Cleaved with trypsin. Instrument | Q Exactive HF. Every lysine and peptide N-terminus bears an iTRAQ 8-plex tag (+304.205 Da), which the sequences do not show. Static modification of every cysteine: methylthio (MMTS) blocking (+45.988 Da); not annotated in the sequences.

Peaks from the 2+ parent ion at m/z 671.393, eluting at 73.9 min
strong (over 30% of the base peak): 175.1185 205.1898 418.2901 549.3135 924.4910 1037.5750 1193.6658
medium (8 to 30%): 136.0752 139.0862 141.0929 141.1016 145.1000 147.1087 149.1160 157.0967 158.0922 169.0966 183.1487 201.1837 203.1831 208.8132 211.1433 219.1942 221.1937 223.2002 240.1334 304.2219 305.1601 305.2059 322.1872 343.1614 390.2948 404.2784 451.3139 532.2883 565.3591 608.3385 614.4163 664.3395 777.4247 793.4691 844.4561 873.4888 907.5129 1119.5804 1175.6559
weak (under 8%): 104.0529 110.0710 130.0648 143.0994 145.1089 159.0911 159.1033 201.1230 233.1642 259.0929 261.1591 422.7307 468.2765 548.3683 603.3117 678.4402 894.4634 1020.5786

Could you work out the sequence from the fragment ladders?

The precursor at m/z 671.393, charge 2+, has a neutral mass of 1340.771 Da.

y series, reading in from the C-terminus, initial value water plus a proton (19.018):
y1 175.1185: +156.1007 = R
y2 322.1872: +147.0687 = F
y4 549.3135: +227.1263 = a gap that fits A + R, or L/I + N, or Q + V (order open)
y5 664.3395: +115.0260 = D
y6 777.4247: +113.0852 = L/I
y7 924.4910: +147.0663 = F
Last y -> MH+ (whole peptide): 417.29 = L/I with the terminal +304.21

In the b series, reading runs from the N-terminus and begins at a proton (1.007):
b1 418.2901: +417.2828 = L/I with the terminal +304.21
b2 565.3591: +147.0690 = F
b3 678.4402: +113.0811 = L/I
b4 793.4691: +115.0289 = D
b5 907.5129: +114.0438 = N
MH+ minus water minus the last b ion: 416.26 = residues left unassigned

Between the cleavages of b 907.5129 and y 322.1872, by the precursor mass: 113.09 = L/I

Answer: the peptide is LFIDNIFR, with calculated mass 1340.776 Da. The masses do not tell L from I, so that choice is not read from the ladders.

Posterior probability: 99%
Peak assignments:
158.09: y1-NH3+
175.12: y1+
305.16: y2-NH3+
322.19: y2+
343.16: int. IDN
390.29: a1+
418.29: b1+
532.29: y4-NH3+
549.31: y4+
565.36: b2+
664.34: y5+
678.44: b3+
777.42: y6+
793.47: b4+
907.51: b5+
924.49: y7+